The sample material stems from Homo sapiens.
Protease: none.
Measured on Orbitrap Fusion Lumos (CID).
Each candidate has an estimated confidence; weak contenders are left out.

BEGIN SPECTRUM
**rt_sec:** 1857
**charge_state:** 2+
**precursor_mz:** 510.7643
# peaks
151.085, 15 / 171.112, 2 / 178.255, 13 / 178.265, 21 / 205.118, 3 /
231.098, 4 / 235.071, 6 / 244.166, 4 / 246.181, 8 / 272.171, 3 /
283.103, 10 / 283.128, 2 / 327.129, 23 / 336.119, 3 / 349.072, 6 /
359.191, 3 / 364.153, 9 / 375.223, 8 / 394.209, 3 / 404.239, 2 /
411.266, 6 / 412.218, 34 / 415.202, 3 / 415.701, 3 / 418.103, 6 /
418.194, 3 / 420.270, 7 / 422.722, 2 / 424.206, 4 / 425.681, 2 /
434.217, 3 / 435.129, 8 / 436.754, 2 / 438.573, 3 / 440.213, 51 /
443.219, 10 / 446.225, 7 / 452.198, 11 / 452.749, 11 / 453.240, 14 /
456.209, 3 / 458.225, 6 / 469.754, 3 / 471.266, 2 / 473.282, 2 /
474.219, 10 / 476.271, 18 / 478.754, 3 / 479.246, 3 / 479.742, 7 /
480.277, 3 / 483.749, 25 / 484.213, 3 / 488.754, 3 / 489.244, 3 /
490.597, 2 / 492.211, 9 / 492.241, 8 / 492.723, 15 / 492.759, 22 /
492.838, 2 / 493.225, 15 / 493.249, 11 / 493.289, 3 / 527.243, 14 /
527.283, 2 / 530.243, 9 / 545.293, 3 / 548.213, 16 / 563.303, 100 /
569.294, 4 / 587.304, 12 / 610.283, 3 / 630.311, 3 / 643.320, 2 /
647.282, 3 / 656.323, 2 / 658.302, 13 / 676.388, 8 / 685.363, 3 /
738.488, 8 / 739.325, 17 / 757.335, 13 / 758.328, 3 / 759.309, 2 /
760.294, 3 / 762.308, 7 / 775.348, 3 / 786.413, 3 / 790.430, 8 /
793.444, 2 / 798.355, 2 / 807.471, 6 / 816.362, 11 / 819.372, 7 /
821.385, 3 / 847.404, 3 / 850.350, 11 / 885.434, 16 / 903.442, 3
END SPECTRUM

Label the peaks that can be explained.
- y5, 563.303
- b4-H2O, 440.213
- b3-H2O, 327.129
- y4, 476.271
- b8-H2O, 885.434
- b5-H2O, 527.243
- b7-H2O, 757.335
- b8-H2O++, 443.219
- y6, 676.388
- y2, 246.181
- y3, 375.223
- y7, 790.430
- internal STEK, 446.225
- b4, 458.225
- b2, 231.098
- b8, 903.442
- b7, 775.348
- y5-H2O, 545.293
- internal TEK, 359.191

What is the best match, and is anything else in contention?
ETNLSTEKV (prob. 0.99)

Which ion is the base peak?
For m/z 563.303, the assignment is y5: the last 5 residues (STEKV), charge 1+.

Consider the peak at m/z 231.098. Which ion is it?
What appears at m/z 231.098 is b2, namely the first 2 residues (ET), charge 1+.

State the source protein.
Kinesin-like protein KIF1B (KIF1B, O60333), residues 233 to 241.